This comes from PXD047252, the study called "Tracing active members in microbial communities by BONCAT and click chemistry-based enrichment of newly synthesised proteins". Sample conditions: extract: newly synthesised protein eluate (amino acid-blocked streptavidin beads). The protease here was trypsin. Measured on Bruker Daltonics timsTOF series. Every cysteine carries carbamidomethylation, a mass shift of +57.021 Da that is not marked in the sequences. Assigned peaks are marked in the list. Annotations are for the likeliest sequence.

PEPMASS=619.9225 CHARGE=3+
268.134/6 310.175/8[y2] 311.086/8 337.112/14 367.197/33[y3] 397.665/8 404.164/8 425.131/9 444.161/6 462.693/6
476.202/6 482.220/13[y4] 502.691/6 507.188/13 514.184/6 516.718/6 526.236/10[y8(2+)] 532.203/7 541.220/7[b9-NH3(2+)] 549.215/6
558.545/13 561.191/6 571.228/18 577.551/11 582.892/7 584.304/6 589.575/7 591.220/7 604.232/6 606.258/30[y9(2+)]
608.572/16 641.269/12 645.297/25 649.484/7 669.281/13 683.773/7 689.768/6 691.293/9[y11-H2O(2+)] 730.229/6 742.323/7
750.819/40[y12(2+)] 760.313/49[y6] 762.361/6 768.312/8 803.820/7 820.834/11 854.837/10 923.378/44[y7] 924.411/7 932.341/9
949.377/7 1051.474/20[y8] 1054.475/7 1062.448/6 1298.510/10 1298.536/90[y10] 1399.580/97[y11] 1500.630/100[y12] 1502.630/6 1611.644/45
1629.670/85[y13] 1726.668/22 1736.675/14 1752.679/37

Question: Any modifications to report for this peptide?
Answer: No, none.

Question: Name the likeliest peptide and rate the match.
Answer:
#1 NNETTSCKYDYDGYK (99%)

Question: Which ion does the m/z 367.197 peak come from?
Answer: m/z 367.197 is y3: the last 3 residues (GYK), charge 1+.